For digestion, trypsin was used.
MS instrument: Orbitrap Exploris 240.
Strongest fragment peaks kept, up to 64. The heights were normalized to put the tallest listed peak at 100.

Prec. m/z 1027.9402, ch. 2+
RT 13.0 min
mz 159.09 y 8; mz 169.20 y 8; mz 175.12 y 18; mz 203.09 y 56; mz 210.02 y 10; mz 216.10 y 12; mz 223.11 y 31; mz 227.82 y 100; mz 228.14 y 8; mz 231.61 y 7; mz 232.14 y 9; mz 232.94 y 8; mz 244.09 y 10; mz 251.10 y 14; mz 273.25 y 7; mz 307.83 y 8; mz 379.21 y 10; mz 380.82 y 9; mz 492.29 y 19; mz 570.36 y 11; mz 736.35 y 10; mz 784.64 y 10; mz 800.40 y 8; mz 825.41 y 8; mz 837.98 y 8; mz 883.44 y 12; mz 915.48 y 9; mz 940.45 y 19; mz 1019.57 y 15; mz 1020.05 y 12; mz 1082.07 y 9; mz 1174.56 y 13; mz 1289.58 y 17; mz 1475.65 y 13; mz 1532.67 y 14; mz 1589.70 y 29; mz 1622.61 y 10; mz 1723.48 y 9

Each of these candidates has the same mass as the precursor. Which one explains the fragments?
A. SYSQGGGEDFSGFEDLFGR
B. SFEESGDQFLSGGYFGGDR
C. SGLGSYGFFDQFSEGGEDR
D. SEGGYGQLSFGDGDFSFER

Answer A: SYSQGGGEDFSGFEDLFGR. The matched b and y ions number 12 for A, 2 for B, 1 for C and 1 for D.

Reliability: 99%
Ion assignments: 175.12 (y1), 223.11 (a2), 232.14 (y2), 244.09 (int GGE), 251.10 (b2), 379.21 (y3), 492.29 (y4), 883.44 (y7), 940.45 (y8), 1174.56 (y10), 1289.58 (y11), 1475.65 (y13), 1532.67 (y14), 1589.70 (y15)